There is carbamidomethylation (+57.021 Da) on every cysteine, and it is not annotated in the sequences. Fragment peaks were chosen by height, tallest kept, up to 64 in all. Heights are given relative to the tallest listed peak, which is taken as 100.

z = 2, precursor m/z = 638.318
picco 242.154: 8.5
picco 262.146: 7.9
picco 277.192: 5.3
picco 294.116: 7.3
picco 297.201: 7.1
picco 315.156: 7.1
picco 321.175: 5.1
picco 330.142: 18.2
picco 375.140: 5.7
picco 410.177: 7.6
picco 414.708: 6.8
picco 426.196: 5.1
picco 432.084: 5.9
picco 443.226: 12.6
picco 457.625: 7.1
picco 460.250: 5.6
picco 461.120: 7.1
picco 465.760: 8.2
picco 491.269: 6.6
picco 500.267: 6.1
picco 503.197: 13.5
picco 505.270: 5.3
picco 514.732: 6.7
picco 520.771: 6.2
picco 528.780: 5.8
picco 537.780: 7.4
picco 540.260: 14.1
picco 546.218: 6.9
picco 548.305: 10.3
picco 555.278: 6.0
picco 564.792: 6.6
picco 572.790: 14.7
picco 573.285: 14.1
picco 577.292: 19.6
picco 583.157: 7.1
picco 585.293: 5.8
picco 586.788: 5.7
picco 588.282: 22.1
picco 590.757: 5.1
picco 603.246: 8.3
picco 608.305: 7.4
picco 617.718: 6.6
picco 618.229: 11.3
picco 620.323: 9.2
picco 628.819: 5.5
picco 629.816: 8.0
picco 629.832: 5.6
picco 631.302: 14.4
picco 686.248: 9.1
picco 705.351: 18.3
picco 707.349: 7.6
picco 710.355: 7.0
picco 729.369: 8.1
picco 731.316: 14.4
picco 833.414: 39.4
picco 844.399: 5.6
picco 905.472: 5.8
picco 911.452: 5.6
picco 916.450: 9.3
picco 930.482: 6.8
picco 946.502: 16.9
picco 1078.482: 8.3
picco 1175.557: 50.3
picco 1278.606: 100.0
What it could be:
* NSQLQQSIDSR [99%]
Mods: none
Elemental formula: C50H86N18O21
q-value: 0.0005
From protein: 2'-5' RNA ligase superfamily protein (SAMN05444388_102236, A0A1M5IT17)
Protein positions: 151-161
Taxon: Flavobacterium johnsoniae
Neutral mass: 1274.621 Da
Assignments:
picco 242.154: 8.5 ?
picco 262.146: 7.9 ?
picco 277.192: 5.3 ?
picco 294.116: 7.3 ?
picco 297.201: 7.1 ?
picco 315.156: 7.1 ?
picco 321.175: 5.1 ?
picco 330.142: 18.2 b3
picco 375.140: 5.7 ?
picco 410.177: 7.6 ?
picco 414.708: 6.8 ?
picco 426.196: 5.1 b4-NH3
picco 432.084: 5.9 ?
picco 443.226: 12.6 b4
picco 457.625: 7.1 ?
picco 460.250: 5.6 ?
picco 461.120: 7.1 ?
picco 465.760: 8.2 ?
picco 491.269: 6.6 ?
picco 500.267: 6.1 ?
picco 503.197: 13.5 ?
picco 505.270: 5.3 ?
picco 514.732: 6.7 ?
picco 520.771: 6.2 ?
picco 528.780: 5.8 y9-H2O++
picco 537.780: 7.4 y9++
picco 540.260: 14.1 ?
picco 546.218: 6.9 ?
picco 548.305: 10.3 ?
picco 555.278: 6.0 ?
picco 564.792: 6.6 ?
picco 572.790: 14.7 y10-NH3++
picco 573.285: 14.1 ?
picco 577.292: 19.6 y5
picco 583.157: 7.1 ?
picco 585.293: 5.8 ?
picco 586.788: 5.7 ?
picco 588.282: 22.1 ?
picco 590.757: 5.1 ?
picco 603.246: 8.3 ?
picco 608.305: 7.4 ?
picco 617.718: 6.6 ?
picco 618.229: 11.3 ?
picco 620.323: 9.2 ?
picco 628.819: 5.5 ?
picco 629.816: 8.0 parent-NH3++
picco 629.832: 5.6 ?
picco 631.302: 14.4 ?
picco 686.248: 9.1 ?
picco 705.351: 18.3 y6
picco 707.349: 7.6 ?
picco 710.355: 7.0 ?
picco 729.369: 8.1 ?
picco 731.316: 14.4 ?
picco 833.414: 39.4 y7
picco 844.399: 5.6 ?
picco 905.472: 5.8 ?
picco 911.452: 5.6 ?
picco 916.450: 9.3 ?
picco 930.482: 6.8 ?
picco 946.502: 16.9 y8
picco 1078.482: 8.3 ?
picco 1175.557: 50.3 ?
picco 1278.606: 100.0 ?

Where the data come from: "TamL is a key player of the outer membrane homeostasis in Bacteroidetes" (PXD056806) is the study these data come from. The analysed material came from Flavobacterium johnsoniae. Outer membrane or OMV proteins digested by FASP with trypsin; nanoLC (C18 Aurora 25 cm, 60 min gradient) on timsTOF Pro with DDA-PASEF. Experimental condition: medium: CYE medium. Proteins were cut into peptides with trypsin. Tandem mass spectra were obtained on timsTOF Pro.